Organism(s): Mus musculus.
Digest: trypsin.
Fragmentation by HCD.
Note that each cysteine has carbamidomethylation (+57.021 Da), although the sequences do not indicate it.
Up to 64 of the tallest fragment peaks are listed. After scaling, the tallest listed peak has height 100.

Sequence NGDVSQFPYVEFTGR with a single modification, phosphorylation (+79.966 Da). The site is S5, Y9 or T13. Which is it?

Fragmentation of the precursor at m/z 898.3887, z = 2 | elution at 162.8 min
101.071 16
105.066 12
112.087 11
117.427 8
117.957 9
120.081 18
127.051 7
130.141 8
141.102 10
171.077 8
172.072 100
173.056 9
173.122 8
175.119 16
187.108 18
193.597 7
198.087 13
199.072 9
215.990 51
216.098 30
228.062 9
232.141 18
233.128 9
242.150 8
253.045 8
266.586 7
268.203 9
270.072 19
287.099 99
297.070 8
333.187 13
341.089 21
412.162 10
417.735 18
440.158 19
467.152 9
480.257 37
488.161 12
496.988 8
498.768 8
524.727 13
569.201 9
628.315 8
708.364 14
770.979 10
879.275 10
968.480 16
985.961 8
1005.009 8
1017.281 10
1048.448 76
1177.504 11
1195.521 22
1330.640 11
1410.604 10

Looking at y8++ at 524.727, y8 at 1048.448 and y9 at 1195.521, the match is with Y9, not with S5. Supporting ion data: y3 at 333.187, y4 at 480.257 and y6 at 708.364. Fit: Y9, not T13. With the modification at Y9, the peptide reads NGDVSQFPY[Phospho]VEFTGR.

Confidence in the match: 0.99
Matched peaks:
101.071 imm. Q
112.087 imm. R-NH3
120.081 imm. F
172.072 b2
173.056 internal-GD
175.119 y1
187.108 internal-VS
198.087 internal-SQ-H2O
216.098 internal-SQ
232.141 y2
270.072 b3-NH3
287.099 b3
333.187 y3
341.089 internal-PY[Phospho]
440.158 internal-PY[Phospho]V
480.257 y4
488.161 internal-FPY[Phospho]
524.727 y8++
569.201 internal-PY[Phospho]VE
708.364 y6
1048.448 y8
1177.504 y9-H2O
1195.521 y9
1410.604 y11